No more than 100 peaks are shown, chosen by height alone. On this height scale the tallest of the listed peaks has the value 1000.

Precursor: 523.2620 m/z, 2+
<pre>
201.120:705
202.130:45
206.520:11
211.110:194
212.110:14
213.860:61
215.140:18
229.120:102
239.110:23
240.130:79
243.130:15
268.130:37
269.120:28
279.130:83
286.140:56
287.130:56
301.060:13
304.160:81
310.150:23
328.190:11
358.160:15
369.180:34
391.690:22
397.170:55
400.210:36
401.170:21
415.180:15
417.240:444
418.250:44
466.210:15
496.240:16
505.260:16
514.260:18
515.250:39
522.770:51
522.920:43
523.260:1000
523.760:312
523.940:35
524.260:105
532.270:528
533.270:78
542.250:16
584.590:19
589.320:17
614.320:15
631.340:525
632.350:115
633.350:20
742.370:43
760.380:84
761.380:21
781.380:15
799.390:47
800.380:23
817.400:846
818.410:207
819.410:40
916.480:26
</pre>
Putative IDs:
1. EVGEVDLER | 0.99
Mods: none
Chemical formula: C43H72N12O18
Explained intensity: 86%
Cleavages seen: 7 of 8
Protein match: Bile acid-CoA:amino acid N-acyltransferase (Baat, Q63276)
Species: Rattus norvegicus
Termini: one end was not made by the enzyme
Fragment assignments: 201.120: a2, 211.110: b2-H2O, 229.120: b2, 268.130: b3-H2O, 286.140: b3, 287.130: y2-NH3, 304.160: y2, 358.160: internal DLE, 397.170: b4-H2O, 400.210: y3-NH3, 415.180: b4, 417.240: y3, 496.240: b5-H2O, 514.260: b5, 515.250: y4-NH3, 523.260: precursor++, 523.760: precursor++ isotope, 524.260: precursor++ 2nd isotope, 532.270: y4, 533.270: y4 isotope, 614.320: y5-NH3, 631.340: y5, 742.370: b7, 760.380: y6, 761.380: y6 isotope, 799.390: y7-H2O, 800.380: y7-NH3, 817.400: y7, 818.410: y7 isotope, 819.410: y7 2nd isotope, 916.480: y8

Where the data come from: Sample species: Rattus norvegicus. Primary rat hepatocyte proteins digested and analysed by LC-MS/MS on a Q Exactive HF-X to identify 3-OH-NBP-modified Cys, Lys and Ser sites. The peptides result from digestion with trypsin. Tandem mass spectra were obtained on Q Exactive HF-X.